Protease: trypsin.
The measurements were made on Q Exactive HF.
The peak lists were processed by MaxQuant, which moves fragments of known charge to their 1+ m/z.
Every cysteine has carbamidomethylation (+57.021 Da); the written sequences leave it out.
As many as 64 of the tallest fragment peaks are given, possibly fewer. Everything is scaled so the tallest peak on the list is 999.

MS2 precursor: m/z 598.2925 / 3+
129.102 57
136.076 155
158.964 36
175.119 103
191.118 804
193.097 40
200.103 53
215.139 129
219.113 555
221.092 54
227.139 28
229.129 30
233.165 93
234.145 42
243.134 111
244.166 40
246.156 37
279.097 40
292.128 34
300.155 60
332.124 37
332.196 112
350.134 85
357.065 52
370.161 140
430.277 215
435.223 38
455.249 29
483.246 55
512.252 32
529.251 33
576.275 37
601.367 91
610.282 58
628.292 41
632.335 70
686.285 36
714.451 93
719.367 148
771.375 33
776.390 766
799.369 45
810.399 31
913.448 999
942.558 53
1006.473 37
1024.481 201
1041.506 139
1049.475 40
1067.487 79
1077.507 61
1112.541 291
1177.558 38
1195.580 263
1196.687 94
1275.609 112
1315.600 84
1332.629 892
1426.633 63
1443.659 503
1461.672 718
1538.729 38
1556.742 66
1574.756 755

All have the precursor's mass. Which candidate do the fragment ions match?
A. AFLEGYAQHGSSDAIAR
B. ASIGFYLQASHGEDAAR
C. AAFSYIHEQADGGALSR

AFLEGYAQHGSSDAIAR, choice A.

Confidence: near certain, 99%
Fragment ions: {"136.076": "immonium Y", "175.119": "y1", "191.118": "a2", "193.097": "internal GY-CO", "200.103": "internal AQ", "215.139": "internal LE-CO", "219.113": "b2", "221.092": "internal GY", "229.129": "y2-NH3", "243.134": "internal LE", "246.156": "y2", "292.128": "internal GYA", "300.155": "internal LEG", "332.124": "internal EGY-H2O", "332.196": "b3", "350.134": "internal EGY", "430.277": "y4", "512.252": "y10-H2O²⁺", "632.335": "y6", "719.367": "y7", "776.390": "y8", "913.448": "y9", "1024.481": "y10-NH3", "1041.506": "y10", "1112.541": "y11", "1275.609": "y12", "1315.600": "y13-NH3", "1332.629": "y13", "1443.659": "y14-H2O", "1461.672": "y14", "1556.742": "y15-H2O", "1574.756": "y15"}